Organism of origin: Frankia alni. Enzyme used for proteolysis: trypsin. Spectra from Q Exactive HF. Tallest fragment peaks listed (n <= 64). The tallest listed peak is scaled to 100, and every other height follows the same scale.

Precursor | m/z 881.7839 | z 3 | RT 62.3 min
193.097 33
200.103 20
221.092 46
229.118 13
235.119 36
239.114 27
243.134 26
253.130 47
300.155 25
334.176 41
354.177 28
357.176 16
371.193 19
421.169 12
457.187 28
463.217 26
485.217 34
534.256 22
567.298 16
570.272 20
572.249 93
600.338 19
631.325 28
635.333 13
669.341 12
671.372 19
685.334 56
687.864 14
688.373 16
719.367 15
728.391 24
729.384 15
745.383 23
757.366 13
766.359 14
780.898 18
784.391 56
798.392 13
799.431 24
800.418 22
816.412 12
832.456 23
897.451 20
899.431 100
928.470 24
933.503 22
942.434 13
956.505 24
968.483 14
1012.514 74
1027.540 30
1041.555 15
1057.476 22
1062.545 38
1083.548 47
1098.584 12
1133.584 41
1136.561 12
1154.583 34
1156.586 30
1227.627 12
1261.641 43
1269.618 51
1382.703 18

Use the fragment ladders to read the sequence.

With m/z 881.7839 and charge 3+, the precursor has a neutral mass of 2642.330 Da.

The y ladder begins at 19.018 (water plus a proton) and is read from the C-terminus:
y2 253.130: +234.112 = maybe A + Y, or F + S, or H + P; order not shown
y3 354.177: +101.047 = T
y4 485.217: +131.040 = M
y5 572.249: +87.032 = S
y6 685.334: +113.085 = L/I
y8 899.431: +214.097 = maybe D + V; order not shown
y9 1012.514: +113.083 = L/I
y10 1083.548: +71.034 = A
y11 1154.583: +71.035 = A
y12 1269.618: +115.035 = D
y13 1382.703: +113.085 = L/I
Intact peptide (MH+) less the final y ion: 1260.63 = a gap (residues unknown)

From a start of one proton (1.007), the b ions read from the N-terminal end:
b2 221.092: +220.085 = maybe G + Y; order not shown
b3 334.176: +113.084 = L/I
b4 463.217: +129.041 = E
b5 534.256: +71.039 = A
b7 719.367: +185.111 = maybe G + K; order not shown
b8 832.456: +113.089 = L/I
b9 933.503: +101.047 = T
b10 1062.545: +129.042 = E
b11 1133.584: +71.039 = A
b12 1261.641: +128.057 = Q

That gives (220.085 Da)LEA(185.111 Da)LTEAQLDAAL(214.097 Da)LSMT(234.112 Da); these steps do not settle the rest. L stands for leucine or isoleucine, which have the same mass.

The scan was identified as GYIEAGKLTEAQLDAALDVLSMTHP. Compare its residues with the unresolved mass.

GY weighs 220.085, for the gap of 220.085.
GK weighs 185.116, for the gap of 185.111.
DV weighs 214.095, for the gap of 214.097.
HP weighs 234.112, for the gap of 234.112.
Total: 2642.326 Da calculated, 2642.330 Da from the precursor.

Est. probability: 99%
Peaks accounted for: a2 at 193.10, int(AQ) at 200.10, b2 at 221.09, int(LD) at 229.12, y2-H2O at 235.12, int(TH) at 239.11, int(IE) at 243.13, y2 at 253.13, int(LDA) at 300.16, b3 at 334.18, y3 at 354.18, int(QLD) at 357.18, int(IEAG) at 371.19, int(SMTH) at 457.19, b4 at 463.22, y4 at 485.22, b5 at 534.26, b11++ at 567.30, y5 at 572.25, b12++ at 631.33, y6 at 685.33, b13++ at 687.86, b7 at 719.37, b14++ at 745.38, b15++ at 780.90, b16++ at 816.41, b8 at 832.46, y8 at 899.43, b9 at 933.50, y9 at 1012.51, b20-H2O++ at 1027.54, b10 at 1062.55, y10 at 1083.55, b11 at 1133.58, y11 at 1154.58, b12 at 1261.64, y12 at 1269.62, y13 at 1382.70